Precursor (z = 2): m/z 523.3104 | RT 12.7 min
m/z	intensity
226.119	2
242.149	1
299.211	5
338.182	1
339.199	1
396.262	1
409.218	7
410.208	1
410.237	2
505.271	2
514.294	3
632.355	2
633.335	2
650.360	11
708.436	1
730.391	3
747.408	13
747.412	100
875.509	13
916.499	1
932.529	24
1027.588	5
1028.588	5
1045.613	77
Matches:
  IGKPQIAYR 0.99
PTMs: none
Formula: C48H80N14O12
Error: -1.7 ppm
Explained intensity: 90%
Protein's organism: Akkermansia muciniphila
Observed mass: 1044.606 Da
Annotation:
747.412: y6
1045.613: precursor
932.529: y8
875.509: y7
650.360: y5
409.218: y3
299.211: b3
730.391: y6-NH3
410.237: int(PQIA)
226.119: int(PQ)
505.271: y4-NH3
633.335: y5-NH3
396.262: b4
338.182: y2
242.149: int(QI)
708.436: b7
339.199: int(PQI)

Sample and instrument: Sample species: Akkermansia muciniphila ATCC BAA-835. Proteolysis was carried out with trypsin. The instrument in this experiment was timsTOF Pro.